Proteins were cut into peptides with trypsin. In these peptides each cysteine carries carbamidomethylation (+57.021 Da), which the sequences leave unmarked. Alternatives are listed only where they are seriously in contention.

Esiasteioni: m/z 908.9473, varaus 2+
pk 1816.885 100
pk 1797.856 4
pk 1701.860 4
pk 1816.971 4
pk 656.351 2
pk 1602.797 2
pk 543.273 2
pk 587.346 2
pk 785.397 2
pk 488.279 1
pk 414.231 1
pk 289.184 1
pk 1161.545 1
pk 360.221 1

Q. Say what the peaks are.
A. 289.184 y3; 360.221 y4; 488.279 y5; 587.346 y6; 1602.797 y15; 1701.860 y16; 414.231 b4; 543.273 b5; 656.351 b6; 785.397 b7; 1816.885 precursor

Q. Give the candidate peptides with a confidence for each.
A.
1. DVKAELENTDDVQAAAK: 99%

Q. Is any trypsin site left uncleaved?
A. Missed cleavages: 1; C-terminal to K3.

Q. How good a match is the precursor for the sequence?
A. Taking 908.9498 as the calculated m/z, the error equals -2.7 ppm.

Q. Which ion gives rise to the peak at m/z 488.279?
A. The ion at m/z 488.279 is y5, corresponding to the last 5 residues (QAAAK), charge 1+.